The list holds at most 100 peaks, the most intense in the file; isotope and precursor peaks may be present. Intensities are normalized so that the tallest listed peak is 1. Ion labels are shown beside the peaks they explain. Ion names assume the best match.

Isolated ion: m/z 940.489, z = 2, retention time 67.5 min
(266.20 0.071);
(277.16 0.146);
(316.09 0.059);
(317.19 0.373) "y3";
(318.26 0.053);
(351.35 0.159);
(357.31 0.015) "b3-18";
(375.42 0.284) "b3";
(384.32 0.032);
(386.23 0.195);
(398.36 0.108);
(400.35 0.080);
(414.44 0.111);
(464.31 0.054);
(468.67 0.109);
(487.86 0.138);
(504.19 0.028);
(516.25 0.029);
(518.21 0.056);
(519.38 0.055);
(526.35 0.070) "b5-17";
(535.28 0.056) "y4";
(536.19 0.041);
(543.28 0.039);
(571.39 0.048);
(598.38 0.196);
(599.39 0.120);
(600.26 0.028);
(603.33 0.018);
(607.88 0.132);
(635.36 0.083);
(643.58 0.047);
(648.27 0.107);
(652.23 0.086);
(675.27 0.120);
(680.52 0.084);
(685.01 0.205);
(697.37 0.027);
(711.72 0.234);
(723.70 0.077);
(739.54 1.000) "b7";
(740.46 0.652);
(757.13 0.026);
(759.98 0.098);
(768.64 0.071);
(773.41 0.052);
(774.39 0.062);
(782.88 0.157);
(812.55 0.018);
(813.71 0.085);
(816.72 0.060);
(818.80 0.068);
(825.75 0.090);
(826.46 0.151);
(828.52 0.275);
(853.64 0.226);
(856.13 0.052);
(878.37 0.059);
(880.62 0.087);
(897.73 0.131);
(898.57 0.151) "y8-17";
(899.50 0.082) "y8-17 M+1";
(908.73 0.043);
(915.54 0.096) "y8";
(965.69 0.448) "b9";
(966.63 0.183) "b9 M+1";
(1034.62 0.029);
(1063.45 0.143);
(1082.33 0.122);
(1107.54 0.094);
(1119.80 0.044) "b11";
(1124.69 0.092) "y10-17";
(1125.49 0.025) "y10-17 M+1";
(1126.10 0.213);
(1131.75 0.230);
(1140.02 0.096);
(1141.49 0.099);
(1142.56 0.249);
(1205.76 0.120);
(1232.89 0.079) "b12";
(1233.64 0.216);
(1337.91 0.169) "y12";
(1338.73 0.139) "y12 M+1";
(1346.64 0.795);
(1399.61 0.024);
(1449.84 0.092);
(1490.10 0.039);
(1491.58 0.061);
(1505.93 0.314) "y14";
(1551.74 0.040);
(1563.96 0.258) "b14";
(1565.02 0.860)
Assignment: FARPAPVPEPGLLW[Dioxidation]PSN
Confidence in the match: 90%
Modified residues: dioxidation on W14; Calculated mass: 1878.9628 Da; Share of listed intensity explained: 30%; Cleavages seen: 8 of 16; Protein: Coiled-coil domain containing 179 (A0A8D0V774); Location: 53-69; Species: Sus scrofa

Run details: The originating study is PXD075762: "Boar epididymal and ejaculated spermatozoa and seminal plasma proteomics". Sample origin: Sus scrofa domesticus. Sample details: strain: Pietrain; material: ejaculated spermatozoa; health: mature fertile; fraction: gel band 18; extract: SDS extraction, SDS-PAGE in-gel tryptic digest. The protease here was trypsin. Instrument: LTQ Orbitrap Velos; fragmentation: CID. MS2 resolution: low (0.5 m/z tolerance).